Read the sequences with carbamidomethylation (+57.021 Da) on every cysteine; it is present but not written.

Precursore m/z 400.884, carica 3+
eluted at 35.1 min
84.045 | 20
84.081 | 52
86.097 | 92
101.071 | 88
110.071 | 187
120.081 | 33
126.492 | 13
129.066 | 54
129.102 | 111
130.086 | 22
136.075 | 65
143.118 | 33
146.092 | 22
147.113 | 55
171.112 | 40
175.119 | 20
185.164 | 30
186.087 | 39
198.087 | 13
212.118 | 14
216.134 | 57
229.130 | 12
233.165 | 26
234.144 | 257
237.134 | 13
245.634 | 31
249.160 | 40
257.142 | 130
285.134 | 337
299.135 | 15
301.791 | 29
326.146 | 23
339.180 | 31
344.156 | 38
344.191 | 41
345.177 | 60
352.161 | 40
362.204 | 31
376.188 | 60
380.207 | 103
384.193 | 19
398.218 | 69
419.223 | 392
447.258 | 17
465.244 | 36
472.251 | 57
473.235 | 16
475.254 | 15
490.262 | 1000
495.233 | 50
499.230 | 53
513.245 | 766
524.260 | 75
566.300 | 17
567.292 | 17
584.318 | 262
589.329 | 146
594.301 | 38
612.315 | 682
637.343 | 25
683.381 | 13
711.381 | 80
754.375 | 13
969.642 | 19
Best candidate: HFLDVVAGQSK
Confidence in the match: 99%
Lower-ranked matches: none
Molecular formula: C54H85N15O16
Bonds covered: 9 of 10
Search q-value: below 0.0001
Order not fixed by the main ion series: H1-F2
Assigned peaks:
84.045	imm Q-NH3
84.081	imm K-NH3
86.097	imm L/I
101.071	imm Q
110.071	imm H
120.081	imm F
129.066	int AG
129.102	y1-H2O+
130.086	y1-NH3+
143.118	int VA-CO
147.113	y1+
171.112	int VA
186.087	int GQ
216.134	y2-H2O+
234.144	y2+
245.634	y5++
257.142	a2+
285.134	b2+
344.156	int AGQS
344.191	y3-H2O+
345.177	y3-NH3+
362.204	y3+
376.188	int FLD
380.207	b3-H2O+
398.218	b3+
419.223	y4+
472.251	y5-H2O+
473.235	y5-NH3+
475.254	int FLDV
490.262	y5+
495.233	b4-H2O+
513.245	b4+
584.318	a5+
589.329	y6+
594.301	b5-H2O+
612.315	b5+
711.381	b6+

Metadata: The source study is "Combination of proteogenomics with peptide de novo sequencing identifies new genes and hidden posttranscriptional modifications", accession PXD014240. The sample was prepared from Sordaria macrospora. Protease used: trypsin.